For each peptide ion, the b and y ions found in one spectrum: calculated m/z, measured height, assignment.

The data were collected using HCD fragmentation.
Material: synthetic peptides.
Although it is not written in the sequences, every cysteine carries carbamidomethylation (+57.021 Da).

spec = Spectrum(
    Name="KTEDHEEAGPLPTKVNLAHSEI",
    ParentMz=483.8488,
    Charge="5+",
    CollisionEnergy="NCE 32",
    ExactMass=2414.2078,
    ms2=[(132.102,0.06,"y1"),(230.150,0.03,"b2"),(261.145,0.01,"y2"),(306.143,0.01,"b5²⁺"),(348.177,0.01,"y3"),(359.193,0.01,"b3"),(370.664,0.04,"b6²⁺"),(403.559,0.04,"y11³⁺"),(435.185,0.09,"b7²⁺"),(441.254,0.01,"y12³⁺"),(470.704,0.09,"b8²⁺"),(474.219,0.01,"b4"),(485.235,0.08,"y4"),(499.215,1.00,"b9²⁺"),(505.785,0.03,"y9²⁺"),(516.291,0.01,"y15³⁺"),(547.741,0.13,"b10²⁺"),(556.309,0.04,"y10²⁺"),(602.320,0.01,"y17³⁺"),(604.283,0.01,"b11²⁺"),(604.835,0.28,"y11²⁺"),(611.278,0.02,"b5"),(669.357,0.01,"y6"),(686.348,0.01,"y19³⁺"),(738.414,0.01,"y14²⁺"),(740.321,0.01,"b6"),(783.400,0.03,"y7"),(882.468,0.02,"y8"),(997.422,0.02,"b9"),(1010.563,0.02,"y9"),(1111.611,0.01,"y10")]
)

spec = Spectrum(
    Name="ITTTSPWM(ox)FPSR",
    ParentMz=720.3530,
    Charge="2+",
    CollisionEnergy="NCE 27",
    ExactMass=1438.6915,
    ms2=[(175.119,0.01,"y1"),(215.139,0.19,"b2"),(262.151,0.01,"y2"),(316.187,0.01,"b3"),(359.204,0.15,"y3"),(417.234,0.02,"b4"),(420.197,0.01,"y6²⁺"),(468.723,0.31,"y7²⁺"),(504.266,0.04,"b5"),(506.272,0.14,"y4"),(512.239,0.18,"y8²⁺"),(562.763,0.03,"y9²⁺"),(613.287,0.08,"y10²⁺"),(653.308,0.06,"y5"),(663.811,0.03,"y11²⁺"),(839.387,0.07,"y6"),(934.434,0.01,"b8"),(936.440,1.00,"y7"),(1023.472,0.37,"y8"),(1081.502,0.01,"b9"),(1124.519,0.22,"y9"),(1225.567,0.24,"y10"),(1326.615,0.05,"y11")]
)

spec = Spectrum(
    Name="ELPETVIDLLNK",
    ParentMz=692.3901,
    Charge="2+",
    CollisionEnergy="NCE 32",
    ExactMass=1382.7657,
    ms2=[(147.113,0.08,"y1"),(243.134,0.09,"b2"),(261.156,0.20,"y2"),(340.187,0.01,"b3"),(374.240,0.11,"y3"),(487.324,0.15,"y4"),(571.327,1.00,"y10²⁺"),(602.351,0.20,"y5"),(627.869,0.01,"y11²⁺"),(669.345,0.01,"b6"),(715.435,0.36,"y6"),(782.429,0.01,"b7"),(814.503,0.21,"y7"),(915.551,0.55,"y8"),(1044.594,0.24,"y9"),(1123.625,0.01,"b10"),(1141.646,0.35,"y10")]
)

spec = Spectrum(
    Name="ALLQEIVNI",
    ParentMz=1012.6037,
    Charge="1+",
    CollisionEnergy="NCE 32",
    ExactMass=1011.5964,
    ms2=[(185.128,0.34,"b2"),(246.145,0.10,"y2"),(298.213,0.34,"b3"),(345.213,0.04,"y3"),(426.271,0.25,"b4"),(555.314,1.00,"b5"),(668.398,0.27,"b6"),(767.466,0.06,"b7"),(881.509,0.01,"b8")]
)

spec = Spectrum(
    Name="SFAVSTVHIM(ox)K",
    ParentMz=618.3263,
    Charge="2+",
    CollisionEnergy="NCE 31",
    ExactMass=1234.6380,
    ms2=[(147.113,0.20,"y1"),(235.108,0.80,"b2"),(294.148,0.11,"y2"),(306.145,1.00,"b3"),(405.213,0.09,"b4"),(407.232,0.10,"y3"),(416.223,0.12,"y7²⁺"),(465.758,0.09,"y8²⁺"),(501.276,0.21,"y9²⁺"),(544.291,0.20,"y4"),(574.810,0.04,"y10²⁺"),(643.360,0.09,"y5"),(744.407,0.13,"y6"),(829.420,0.04,"b8"),(831.439,0.67,"y7"),(930.508,0.25,"y8"),(942.504,0.04,"b9"),(1001.545,0.35,"y9")]
)

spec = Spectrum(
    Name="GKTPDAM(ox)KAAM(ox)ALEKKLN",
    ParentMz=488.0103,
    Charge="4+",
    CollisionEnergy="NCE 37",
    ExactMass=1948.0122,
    ms2=[(133.061,0.26,"y1"),(168.116,0.06,"y4³⁺"),(186.124,1.00,"b2"),(246.145,0.08,"y2"),(251.671,0.01,"y4²⁺"),(287.171,0.30,"b3"),(316.192,0.01,"y5²⁺"),(372.734,0.07,"y6²⁺"),(374.240,0.30,"y3"),(408.253,0.06,"y7²⁺"),(411.573,0.01,"y11³⁺"),(458.731,0.02,"b9²⁺"),(460.584,0.01,"y12³⁺"),(481.771,0.06,"y8²⁺"),(484.263,0.04,"y13³⁺"),(494.250,0.09,"b10²⁺"),(499.251,0.06,"b5"),(502.335,0.25,"y4"),(517.289,0.08,"y9²⁺"),(522.606,0.02,"y14³⁺"),(552.808,0.09,"y10²⁺"),(554.957,0.21,"y15³⁺"),(570.288,0.04,"b6"),(588.639,0.04,"y16³⁺"),(616.855,0.10,"y11²⁺"),(631.377,0.24,"y5"),(690.373,0.04,"y12²⁺"),(725.891,0.04,"y13²⁺"),(744.461,0.09,"y6"),(783.405,0.08,"y14²⁺"),(815.499,0.08,"y7"),(831.931,0.02,"y15²⁺"),(962.534,0.02,"y8"),(1033.571,0.03,"y9"),(1104.608,0.02,"y10")]
)

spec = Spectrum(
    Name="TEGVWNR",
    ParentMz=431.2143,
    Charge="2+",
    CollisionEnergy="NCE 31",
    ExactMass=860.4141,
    ms2=[(175.119,0.11,"y1"),(231.098,0.26,"b2"),(287.658,0.01,"y4²⁺"),(288.119,0.13,"b3"),(289.162,0.06,"y2"),(387.187,0.01,"b4"),(475.241,0.34,"y3"),(574.310,0.08,"y4"),(631.331,1.00,"y5"),(687.310,0.01,"b6"),(760.374,0.10,"y6")]
)

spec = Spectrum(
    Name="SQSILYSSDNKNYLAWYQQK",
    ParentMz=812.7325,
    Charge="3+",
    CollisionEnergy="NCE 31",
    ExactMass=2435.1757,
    ms2=[(147.113,0.26,"y1"),(216.098,1.00,"b2"),(275.171,0.31,"y2"),(303.130,0.39,"b3"),(403.230,0.27,"y3"),(416.214,0.09,"b4"),(566.293,0.62,"y4"),(752.373,0.58,"y5"),(785.886,0.10,"y12²⁺"),(807.394,0.11,"b14²⁺"),(823.410,0.70,"y6"),(829.402,0.18,"y13²⁺"),(872.918,0.14,"y14²⁺"),(936.494,0.31,"y7"),(954.450,0.12,"y15²⁺"),(1099.557,0.14,"y8"),(1111.050,0.12,"y18²⁺"),(1213.600,0.16,"y9")]
)

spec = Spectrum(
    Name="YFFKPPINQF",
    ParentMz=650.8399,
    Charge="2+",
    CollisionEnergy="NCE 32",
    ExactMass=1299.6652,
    ms2=[(166.086,0.18,"y1"),(294.145,0.05,"y2"),(311.139,0.43,"b2"),(342.181,0.01,"b5²⁺"),(390.708,0.05,"b6²⁺"),(408.188,0.04,"y3"),(422.240,0.16,"y7²⁺"),(447.250,0.01,"b7²⁺"),(458.207,0.06,"b3"),(504.271,0.03,"b8²⁺"),(521.272,0.01,"y4"),(568.300,0.03,"b9²⁺"),(586.302,0.02,"b4"),(618.325,0.09,"y5"),(683.355,0.05,"b5"),(715.377,1.00,"y6"),(780.408,0.02,"b6"),(843.472,0.13,"y7"),(893.492,0.08,"b7"),(990.541,0.25,"y8"),(1007.535,0.08,"b8"),(1135.594,0.01,"b9"),(1137.609,0.04,"y9")]
)

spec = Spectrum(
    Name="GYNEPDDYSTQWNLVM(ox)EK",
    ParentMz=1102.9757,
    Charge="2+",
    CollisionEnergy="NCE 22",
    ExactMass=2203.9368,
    ms2=[(335.135,0.15,"b3"),(423.191,0.35,"y3"),(464.178,0.34,"b4"),(522.259,0.26,"y4"),(635.343,0.39,"y5"),(749.386,0.38,"y6"),(871.391,1.00,"y14²⁺"),(935.466,0.29,"y7"),(954.348,0.14,"b8"),(992.933,0.14,"y16²⁺"),(1074.465,0.11,"y17²⁺"),(1164.572,0.18,"y9"),(1251.604,0.26,"y10"),(1270.486,0.12,"b11"),(1414.667,0.14,"y11"),(1456.565,0.20,"b12"),(1741.774,0.46,"y14")]
)

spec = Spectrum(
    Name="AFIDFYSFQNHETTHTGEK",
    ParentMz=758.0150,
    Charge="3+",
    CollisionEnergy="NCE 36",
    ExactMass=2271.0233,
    ms2=[(147.113,0.43,"y1"),(219.113,1.00,"b2"),(286.145,0.06,"y5²⁺"),(333.177,0.39,"y3"),(434.225,0.56,"y4"),(571.283,0.33,"y5"),(641.295,0.06,"y11²⁺"),(672.331,0.23,"y6"),(714.829,0.17,"y12²⁺"),(750.333,0.05,"b12²⁺"),(758.345,0.57,"y13²⁺"),(773.379,0.29,"y7"),(839.876,0.15,"y14²⁺"),(902.421,0.22,"y8"),(913.411,0.08,"y15²⁺"),(1039.480,0.28,"y9"),(1153.523,0.25,"y10"),(1281.582,0.07,"y11"),(1515.682,0.09,"y13")]
)

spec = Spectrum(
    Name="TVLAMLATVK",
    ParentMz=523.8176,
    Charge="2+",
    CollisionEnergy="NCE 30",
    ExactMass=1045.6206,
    ms2=[(147.113,0.06,"y1"),(201.123,0.56,"b2"),(246.181,0.02,"y2"),(314.207,0.10,"b3"),(331.699,0.01,"y6²⁺"),(347.229,0.07,"y3"),(385.245,0.03,"b4"),(418.266,0.08,"y4"),(423.760,0.03,"y8²⁺"),(531.350,0.09,"y5"),(662.391,0.26,"y6"),(700.406,0.01,"b7"),(733.428,0.46,"y7"),(846.512,1.00,"y8"),(945.580,0.02,"y9")]
)

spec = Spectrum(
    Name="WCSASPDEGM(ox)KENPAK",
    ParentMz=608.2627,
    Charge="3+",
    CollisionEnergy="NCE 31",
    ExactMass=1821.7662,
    ms2=[(147.113,0.18,"y1"),(218.150,0.04,"y2"),(315.203,0.22,"y3"),(343.695,0.01,"y6²⁺"),(347.117,0.28,"b2"),(417.213,0.01,"y7²⁺"),(429.246,0.08,"y4"),(434.149,0.03,"b3"),(445.724,0.08,"y8²⁺"),(510.245,0.20,"y9²⁺"),(558.288,0.07,"y5"),(567.758,0.05,"y10²⁺"),(592.218,0.01,"b5"),(616.285,1.00,"y11²⁺"),(659.801,0.58,"y12²⁺"),(686.383,0.06,"y6"),(695.319,0.25,"y13²⁺"),(738.835,0.90,"y14²⁺"),(754.793,0.03,"b13²⁺"),(818.851,0.43,"y15²⁺"),(833.419,0.01,"y7"),(890.440,0.11,"y8"),(1019.483,0.06,"y9"),(1134.510,0.04,"y10"),(1231.562,0.16,"y11"),(1318.594,0.04,"y12")]
)

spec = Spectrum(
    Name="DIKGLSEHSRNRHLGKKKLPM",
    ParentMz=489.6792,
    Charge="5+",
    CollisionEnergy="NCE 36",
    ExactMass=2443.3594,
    ms2=[(150.058,0.14,"y1"),(229.118,0.06,"b2"),(247.111,1.00,"y2"),(308.696,0.01,"y5²⁺"),(357.213,0.01,"b3"),(360.195,0.05,"y3"),(372.744,0.01,"y6²⁺"),(414.235,0.06,"b4"),(457.796,0.01,"y8²⁺"),(488.290,0.02,"y4"),(493.301,0.05,"y12³⁺"),(510.934,0.01,"b13³⁺"),(522.312,0.06,"y13³⁺"),(526.326,0.01,"y9²⁺"),(527.319,0.04,"b5"),(567.998,0.06,"y14³⁺"),(610.334,0.01,"b16³⁺"),(611.013,0.03,"y15³⁺"),(614.351,0.04,"b6"),(616.385,0.02,"y5"),(640.023,0.27,"y16³⁺"),(653.033,0.02,"b17³⁺"),(677.718,0.02,"y17³⁺"),(695.731,0.02,"b18³⁺"),(696.725,0.14,"y18³⁺"),(733.426,0.01,"b19³⁺")]
)